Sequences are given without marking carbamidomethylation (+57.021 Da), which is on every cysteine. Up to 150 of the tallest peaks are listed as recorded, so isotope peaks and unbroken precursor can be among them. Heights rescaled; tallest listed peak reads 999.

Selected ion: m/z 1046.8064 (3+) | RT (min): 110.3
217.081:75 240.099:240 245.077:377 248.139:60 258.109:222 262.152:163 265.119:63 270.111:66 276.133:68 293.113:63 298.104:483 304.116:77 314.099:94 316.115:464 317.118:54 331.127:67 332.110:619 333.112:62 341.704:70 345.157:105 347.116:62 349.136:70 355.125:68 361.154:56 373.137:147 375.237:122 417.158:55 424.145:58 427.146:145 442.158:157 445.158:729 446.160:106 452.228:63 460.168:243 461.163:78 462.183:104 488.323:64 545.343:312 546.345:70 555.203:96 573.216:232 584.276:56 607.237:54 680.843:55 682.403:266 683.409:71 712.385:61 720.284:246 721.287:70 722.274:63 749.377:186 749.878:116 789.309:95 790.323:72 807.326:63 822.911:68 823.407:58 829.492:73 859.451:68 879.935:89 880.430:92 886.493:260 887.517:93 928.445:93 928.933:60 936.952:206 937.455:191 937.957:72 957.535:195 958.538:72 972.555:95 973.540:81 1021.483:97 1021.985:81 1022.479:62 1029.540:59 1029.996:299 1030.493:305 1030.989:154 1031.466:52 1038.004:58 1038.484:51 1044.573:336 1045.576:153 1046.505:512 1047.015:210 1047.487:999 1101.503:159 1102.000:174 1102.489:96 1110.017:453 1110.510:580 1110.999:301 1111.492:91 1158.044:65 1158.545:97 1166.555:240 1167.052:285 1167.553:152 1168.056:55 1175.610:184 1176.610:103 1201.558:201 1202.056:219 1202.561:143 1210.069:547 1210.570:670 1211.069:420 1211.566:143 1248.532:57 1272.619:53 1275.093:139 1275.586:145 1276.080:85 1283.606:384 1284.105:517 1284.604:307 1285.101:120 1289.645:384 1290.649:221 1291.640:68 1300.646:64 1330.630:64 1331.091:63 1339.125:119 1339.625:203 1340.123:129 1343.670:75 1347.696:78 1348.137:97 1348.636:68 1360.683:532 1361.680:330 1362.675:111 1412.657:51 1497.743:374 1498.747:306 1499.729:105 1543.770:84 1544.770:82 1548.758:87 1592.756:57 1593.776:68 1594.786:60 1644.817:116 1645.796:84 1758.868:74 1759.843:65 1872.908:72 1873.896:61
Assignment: (+42.01)-ASDEQFSLCWNNFHANMSAGFHGLLSR
Confidence in the match: 99%
PTMs: acetylation on the N-terminus; Monoisotopic mass: 3137.3872 Da; Mass error: +3.2 ppm; Bonds covered: 22 of 26; Neutral mass: 3137.397 Da; Residues the ladder does not order: A1-D3, G20-F21, S26-R27
Ion assignments:
- 445.158: b4
- 1210.570: y21 2+ iso1
- 332.110: SDE internal
- 1110.510: y19 2+ iso1
- 1210.069: y21 2+
- 1360.683: y13
- 1284.105: y22 2+ iso1
- 298.104: b3-H2O
- 316.115: b3
- 1110.017: y19 2+
- 1211.069: y21 2+ iso2
- 1289.645: y12
- 1283.606: y22 2+
- 245.077: DE internal
- 1497.743: y14
- 1044.573: y10
- 1361.680: y13 iso1
- 545.343: y5
- 1284.604: y22 2+ iso2
- 1498.747: y14 iso1
- 1030.493: y18 2+ iso1
- 1029.996: y18 2+
- 1167.052: y20 2+ iso1
- 682.403: y6
- 886.493: y8
- 720.284: b6
- 460.168: SDEQ internal
- 1166.555: y20 2+
- 240.099: EQ-H2O internal
- 573.216: b5
- 258.109: EQ internal
- 1290.649: y12 iso1
- 1202.056: y21-NH3 2+ iso1
- 936.952: y17 2+
- 1339.625: y23-NH3 2+ iso1
- 1201.558: y21-NH3 2+
- 957.535: y9
- 937.455: y17 2+ iso1
- 749.377: y14 2+
- 1175.610: y11
- 1102.000: y19-NH3 2+ iso1
- 262.152: y2
- 1101.503: y19-NH3 2+
- 1030.989: y18 2+ iso2
- 1045.576: y10 iso1
- 1167.553: y20 2+ iso2
- 373.137: DEQ internal
- 1275.586: y22-NH3 2+ iso1
- 427.146: b4-H2O
- 1202.561: y21-NH3 2+ iso2
- 1211.566: y21 2+ iso3
- 1275.093: y22-NH3 2+
- 1340.123: y23-NH3 2+ iso2
- 375.237: y3
- 1285.101: y22 2+ iso3
- 1339.125: y23-NH3 2+
- 749.878: y14 2+ iso1
- 1644.817: y15
- 1362.675: y13 iso2
- 446.160: b4 iso1
- 1176.610: y11 iso1
- 1158.545: y20-NH3 2+ iso1
- 1021.483: y18-NH3 2+
- 555.203: b5-H2O
- 789.309: b7-H2O
- 314.099: SDE-H2O internal
- 928.445: y17-NH3 2+
- 880.430: y16 2+ iso1
- 879.935: y16 2+
- 1276.080: y22-NH3 2+ iso2
- 1021.985: y18-NH3 2+ iso1
- 461.163: CWN internal
- 217.081: DE-CO internal
- 1343.670: y13-NH3
- 1758.868: y16
- 958.538: y9 iso1
- 937.957: y17 2+ iso2
- 1872.908: y17
- 683.409: y6 iso1
- 546.345: y5 iso1
- 721.287: b6 iso1
- 341.704: y6 2+
- 355.125: DEQ-H2O internal
- 276.133: QF internal
- 822.911: y15 2+
- 1158.044: y20-NH3 2+
- 488.323: y4
- 807.326: b7
- 1022.479: y18-NH3 2+ iso2
- 333.112: SDE internal iso1
- 1873.896: y17 iso1
- 248.139: QF-CO internal
- 823.407: y15 2+ iso1
- 361.154: SLC internal
- 680.843: y13 2+
- 1168.056: y20 2+ iso3
- 317.118: b3 iso1
- 1272.619: y12-NH3

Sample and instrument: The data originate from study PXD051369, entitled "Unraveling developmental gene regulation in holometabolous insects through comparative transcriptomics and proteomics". The sample was sourced from Bombyx mori. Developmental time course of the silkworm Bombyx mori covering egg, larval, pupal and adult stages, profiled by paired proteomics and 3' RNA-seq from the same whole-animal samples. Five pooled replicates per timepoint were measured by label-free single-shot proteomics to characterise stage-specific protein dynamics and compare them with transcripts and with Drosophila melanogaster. The peptides come from proteins digested with trypsin. Precursors were fragmented using HCD; instrument: Orbitrap Exploris 480.